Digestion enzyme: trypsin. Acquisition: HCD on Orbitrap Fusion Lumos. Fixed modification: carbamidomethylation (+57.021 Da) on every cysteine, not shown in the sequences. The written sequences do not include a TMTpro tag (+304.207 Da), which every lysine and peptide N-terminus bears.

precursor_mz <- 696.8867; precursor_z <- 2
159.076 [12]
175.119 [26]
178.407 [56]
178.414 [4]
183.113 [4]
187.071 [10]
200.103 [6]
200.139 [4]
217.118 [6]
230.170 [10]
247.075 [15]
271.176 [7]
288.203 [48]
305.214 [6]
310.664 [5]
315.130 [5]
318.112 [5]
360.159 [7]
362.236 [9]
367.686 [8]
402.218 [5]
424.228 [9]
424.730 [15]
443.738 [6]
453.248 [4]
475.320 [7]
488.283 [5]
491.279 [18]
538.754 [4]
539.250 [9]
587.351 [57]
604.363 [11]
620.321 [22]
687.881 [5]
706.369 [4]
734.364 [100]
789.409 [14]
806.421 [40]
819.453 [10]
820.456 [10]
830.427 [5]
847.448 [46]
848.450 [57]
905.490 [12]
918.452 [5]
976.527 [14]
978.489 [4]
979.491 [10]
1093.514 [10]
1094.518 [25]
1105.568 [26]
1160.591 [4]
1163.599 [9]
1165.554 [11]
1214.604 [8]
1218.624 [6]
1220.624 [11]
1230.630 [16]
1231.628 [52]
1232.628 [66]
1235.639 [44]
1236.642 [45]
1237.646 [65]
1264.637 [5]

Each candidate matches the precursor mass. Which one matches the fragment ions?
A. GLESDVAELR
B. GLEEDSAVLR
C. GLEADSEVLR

A
Count the b and y ions that match: 13 for A, 8 for B and 8 for C.

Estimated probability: 99%
Marked peaks: 175.119 (y1); 288.203 (y2); 488.283 (y4); 587.351 (y5); 789.409 (y7); 918.452 (y8); 362.236 (b1); 475.320 (b2); 604.363 (b3); 806.421 (b5); 905.490 (b6); 976.527 (b7); 1105.568 (b8); 271.176 (y2-NH3); 687.881 (parent-H2O 2+); 305.214 (cleaved tag)